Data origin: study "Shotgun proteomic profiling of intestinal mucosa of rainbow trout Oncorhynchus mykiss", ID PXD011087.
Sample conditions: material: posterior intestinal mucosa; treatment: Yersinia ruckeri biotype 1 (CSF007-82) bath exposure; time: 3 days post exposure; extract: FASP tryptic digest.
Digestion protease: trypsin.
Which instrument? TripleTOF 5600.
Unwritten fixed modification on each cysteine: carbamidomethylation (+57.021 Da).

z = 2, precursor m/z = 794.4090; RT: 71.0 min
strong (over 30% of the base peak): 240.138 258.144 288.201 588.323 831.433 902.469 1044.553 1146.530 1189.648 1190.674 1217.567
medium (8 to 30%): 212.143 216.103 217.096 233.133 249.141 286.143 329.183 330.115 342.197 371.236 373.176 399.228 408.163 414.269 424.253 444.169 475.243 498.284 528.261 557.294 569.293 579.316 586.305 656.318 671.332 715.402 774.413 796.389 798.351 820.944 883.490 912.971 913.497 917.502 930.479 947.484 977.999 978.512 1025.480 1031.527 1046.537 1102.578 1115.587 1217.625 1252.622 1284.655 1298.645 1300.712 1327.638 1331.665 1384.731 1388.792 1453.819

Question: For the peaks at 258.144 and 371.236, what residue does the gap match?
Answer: The gap comes to 113.092. The residue that fits is leucine or isoleucine (L/I), residue mass 113.084.

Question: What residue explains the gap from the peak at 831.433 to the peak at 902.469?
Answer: The observed gap, 71.036, agrees with the residue mass of alanine (A), 71.037.

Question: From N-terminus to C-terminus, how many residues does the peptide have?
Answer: Residue count: 15.

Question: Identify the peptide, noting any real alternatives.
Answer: GSLLADEAGWLDVNK, very strong

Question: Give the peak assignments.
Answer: {"b3-H2O": 240.14, "b3": 258.14, "b4": 371.24, "b5-H2O": 424.25, "y4": 475.24, "b6": 557.29, "y5": 588.32, "y6": 774.41, "b9-H2O": 796.39, "y7": 831.43, "y8": 902.47, "y9": 1031.53, "y10": 1146.53, "y11": 1217.57, "b13": 1327.64}

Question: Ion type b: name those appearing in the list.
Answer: b3, b4, b6 and b13.